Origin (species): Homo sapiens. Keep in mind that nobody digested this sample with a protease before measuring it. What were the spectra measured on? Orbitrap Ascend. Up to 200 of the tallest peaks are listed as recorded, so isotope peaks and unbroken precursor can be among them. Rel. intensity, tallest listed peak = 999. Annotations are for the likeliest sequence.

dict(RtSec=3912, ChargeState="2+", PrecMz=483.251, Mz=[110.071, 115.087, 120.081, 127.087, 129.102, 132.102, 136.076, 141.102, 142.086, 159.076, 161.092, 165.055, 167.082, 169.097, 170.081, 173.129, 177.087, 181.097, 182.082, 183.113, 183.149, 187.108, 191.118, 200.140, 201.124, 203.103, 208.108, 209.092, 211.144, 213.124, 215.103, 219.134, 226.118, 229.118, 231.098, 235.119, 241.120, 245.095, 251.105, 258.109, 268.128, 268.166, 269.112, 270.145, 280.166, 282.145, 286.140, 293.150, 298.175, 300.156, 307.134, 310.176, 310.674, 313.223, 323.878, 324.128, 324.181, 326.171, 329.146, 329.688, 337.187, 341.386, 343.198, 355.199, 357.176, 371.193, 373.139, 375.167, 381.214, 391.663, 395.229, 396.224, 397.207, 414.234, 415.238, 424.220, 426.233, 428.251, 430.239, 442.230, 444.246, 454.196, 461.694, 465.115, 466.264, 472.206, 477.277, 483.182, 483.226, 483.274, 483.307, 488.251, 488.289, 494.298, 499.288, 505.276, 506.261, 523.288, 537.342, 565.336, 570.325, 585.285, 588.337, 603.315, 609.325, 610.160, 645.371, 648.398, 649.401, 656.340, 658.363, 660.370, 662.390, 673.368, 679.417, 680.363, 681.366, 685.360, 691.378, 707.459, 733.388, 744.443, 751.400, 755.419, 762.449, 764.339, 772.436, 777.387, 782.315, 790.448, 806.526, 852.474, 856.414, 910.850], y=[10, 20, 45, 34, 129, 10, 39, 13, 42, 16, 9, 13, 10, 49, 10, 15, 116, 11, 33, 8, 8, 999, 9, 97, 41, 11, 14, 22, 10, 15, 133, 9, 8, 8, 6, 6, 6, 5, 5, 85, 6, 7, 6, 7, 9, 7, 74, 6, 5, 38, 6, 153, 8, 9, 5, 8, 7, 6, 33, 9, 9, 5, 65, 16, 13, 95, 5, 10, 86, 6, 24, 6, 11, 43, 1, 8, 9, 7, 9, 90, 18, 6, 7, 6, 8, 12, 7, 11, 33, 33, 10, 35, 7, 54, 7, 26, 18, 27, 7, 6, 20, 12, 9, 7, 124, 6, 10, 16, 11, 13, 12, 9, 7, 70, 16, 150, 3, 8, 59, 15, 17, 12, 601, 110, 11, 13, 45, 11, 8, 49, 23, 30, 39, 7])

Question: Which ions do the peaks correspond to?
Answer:
187.11 a_2
751.40 y_7
310.18 y_2
680.36 y_6
215.10 b_2
609.33 y_5
200.14 AK internal
371.19 AADI internal
381.21 y_3
258.11 AAD internal
286.14 b_3
494.30 y_4
201.12 DI-CO internal
136.08 Y immonium
300.16 ADI internal
182.08 y_1
733.39 y_7-H2O
357.18 b_4
472.21 b_5
585.29 b_6
313.22 IAK internal
229.12 DI internal
428.25 DIAK internal
454.20 b_5-H2O
293.15 y_2-NH3
268.13 b_3-H2O
681.37 y_6 M+1

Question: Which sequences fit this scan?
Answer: DVAADIAKY
Match probability: 0.99

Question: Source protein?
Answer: MYND-type zinc finger-containing chromatin reader ZMYND8 (ZMYND8, Q9ULU4), residues 921 to 929.

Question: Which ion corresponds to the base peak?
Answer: At m/z 187.108 the ion is a_2, which denotes the first 2 residues (DV), charge 1+, minus CO.